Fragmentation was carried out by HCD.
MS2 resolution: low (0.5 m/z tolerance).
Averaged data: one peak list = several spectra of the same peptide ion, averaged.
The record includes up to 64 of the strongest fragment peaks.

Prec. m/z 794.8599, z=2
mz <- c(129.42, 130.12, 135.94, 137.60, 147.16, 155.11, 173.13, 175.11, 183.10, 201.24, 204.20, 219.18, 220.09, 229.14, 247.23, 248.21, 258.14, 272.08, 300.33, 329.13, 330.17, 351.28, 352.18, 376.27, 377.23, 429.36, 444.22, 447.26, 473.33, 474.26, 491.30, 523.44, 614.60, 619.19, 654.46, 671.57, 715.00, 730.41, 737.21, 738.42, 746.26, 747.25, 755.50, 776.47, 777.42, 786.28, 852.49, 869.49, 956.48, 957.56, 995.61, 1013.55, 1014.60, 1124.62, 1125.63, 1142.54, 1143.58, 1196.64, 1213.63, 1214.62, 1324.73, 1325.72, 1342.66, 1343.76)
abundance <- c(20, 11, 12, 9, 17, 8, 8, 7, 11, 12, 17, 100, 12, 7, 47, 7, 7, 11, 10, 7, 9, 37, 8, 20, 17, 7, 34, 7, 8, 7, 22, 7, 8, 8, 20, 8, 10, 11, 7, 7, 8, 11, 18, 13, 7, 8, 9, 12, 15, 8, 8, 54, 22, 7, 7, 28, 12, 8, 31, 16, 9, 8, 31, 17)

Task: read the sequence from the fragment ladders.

Precursor m/z 794.8599, charge 2+, neutral mass 1587.705 Da.

Start at 19.018 (water plus a proton) and follow the y series from the C-terminus:
y1 147.16: +128.14 = K/Q
y3 377.23: +230.07 = a mass that would fit D + D, or E + T, or M + V
y4 491.30: +114.07 = N
y5 654.46: +163.16 = Y
y6 755.50: +101.04 = T
y7 869.49: +113.99 = N
y8 956.48: +86.99 = S
y9 1013.55: +57.07 = G
y10 1142.54: +128.99 = E
y11 1213.63: +71.09 = A
y12 1342.66: +129.03 = E
Mass difference, last y ion to MH+: 246.05 = a mass that would fit D + M, or F + V, or M(+15.99) + V

The b series is read from the N-terminus and starts from a proton (1.007):
b2 247.23: +246.22 = a mass that would fit D + M, or F + V, or M(+15.99) + V
b3 376.27: +129.04 = E
b4 447.26: +70.99 = A

Together the steps give (246.22 Da)EAEGSNTYN(230.07 Da)(K/Q), with each open stretch written as its mass.

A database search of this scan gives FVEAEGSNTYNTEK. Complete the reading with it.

246.22 Da is FV, whose residues add up to 246.137.
230.07 Da is TE, whose residues add up to 230.090.
Whole peptide: calculated 1587.705 Da, measured 1587.705.

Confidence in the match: very high, 99%
Assigned peaks: 130.12 = y1-NH3, 147.16 = y1, 219.18 = a2, 229.14 = b2-H2O, 247.23 = b2, 258.14 = y2-H2O, 376.27 = b3, 377.23 = y3, 429.36 = b4-H2O, 447.26 = b4, 473.33 = y4-H2O, 491.30 = y4, 654.46 = y5, 755.50 = y6, 852.49 = y7-NH3, 869.49 = y7, 956.48 = y8, 957.56 = y8 isotope, 995.61 = y9-H2O, 1013.55 = y9, 1014.60 = y9 isotope, 1124.62 = y10-H2O, 1125.63 = y10-NH3, 1142.54 = y10, 1143.58 = y10 isotope, 1196.64 = y11-NH3, 1213.63 = y11, 1214.62 = y11 isotope, 1324.73 = y12-H2O, 1325.72 = y12-H2O isotope, 1342.66 = y12, 1343.76 = y12 isotope